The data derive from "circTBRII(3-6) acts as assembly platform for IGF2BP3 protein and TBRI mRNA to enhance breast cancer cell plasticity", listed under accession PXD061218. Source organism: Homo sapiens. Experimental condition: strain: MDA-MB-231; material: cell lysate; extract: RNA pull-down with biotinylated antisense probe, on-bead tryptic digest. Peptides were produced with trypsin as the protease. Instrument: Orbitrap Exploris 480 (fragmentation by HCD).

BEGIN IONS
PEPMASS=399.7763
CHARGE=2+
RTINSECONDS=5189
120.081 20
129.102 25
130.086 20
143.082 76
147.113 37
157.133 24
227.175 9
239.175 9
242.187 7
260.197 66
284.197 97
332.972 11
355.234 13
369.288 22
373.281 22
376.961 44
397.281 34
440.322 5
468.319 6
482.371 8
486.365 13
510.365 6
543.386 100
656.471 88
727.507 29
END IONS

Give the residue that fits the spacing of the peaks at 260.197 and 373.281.
Subtraction gives 113.084, which matches the residue mass of leucine or isoleucine (L/I) (113.084).

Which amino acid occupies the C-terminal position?
The residue is lysine (K).

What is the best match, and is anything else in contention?
1) AALGLILK | 99%

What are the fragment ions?
147.11 is y1; 260.20 is y2; 373.28 is y3; 486.37 is y4; 543.39 is y5; 656.47 is y6; 727.51 is y7; 143.08 is b2; 129.10 is y1-18; 130.09 is y1-17; 242.19 is y2-18; 227.18 is internal LI; 284.20 is internal LGL; 355.23 is internal ALGL; 397.28 is internal LGLI